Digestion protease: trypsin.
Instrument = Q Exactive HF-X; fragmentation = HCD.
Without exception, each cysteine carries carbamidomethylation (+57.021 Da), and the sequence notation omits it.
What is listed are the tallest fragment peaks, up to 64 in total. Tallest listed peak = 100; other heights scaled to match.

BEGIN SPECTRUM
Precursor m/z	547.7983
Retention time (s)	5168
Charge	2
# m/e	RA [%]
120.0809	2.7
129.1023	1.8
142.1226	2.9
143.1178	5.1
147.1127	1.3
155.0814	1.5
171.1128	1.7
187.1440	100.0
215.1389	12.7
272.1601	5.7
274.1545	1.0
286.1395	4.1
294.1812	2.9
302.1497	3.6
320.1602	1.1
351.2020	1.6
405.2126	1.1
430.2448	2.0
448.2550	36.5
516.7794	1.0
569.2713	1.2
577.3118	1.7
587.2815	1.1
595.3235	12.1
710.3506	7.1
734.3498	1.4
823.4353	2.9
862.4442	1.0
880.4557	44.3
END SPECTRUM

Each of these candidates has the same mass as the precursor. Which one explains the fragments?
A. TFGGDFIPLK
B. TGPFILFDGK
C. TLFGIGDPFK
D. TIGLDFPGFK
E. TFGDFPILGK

Best fit: D
Matches among the b and y ions: 1 for A, 1 for B, 4 for C, 10 for D and 1 for E.

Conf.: 0.99
Identified fragments: 147.11 [y1], 294.18 [y2], 351.20 [y3], 448.26 [y4], 595.32 [y5], 710.35 [y6], 823.44 [y7], 880.46 [y8], 215.14 [b2], 272.16 [b3], 129.10 [y1-H2O], 430.24 [y4-H2O], 862.44 [y8-H2O], 187.14 [a2], 143.12 [IG-CO internal], 155.08 [PG internal], 171.11 [IG internal], 286.14 [GLD internal], 302.15 [FPG internal], 120.08 [immonium F]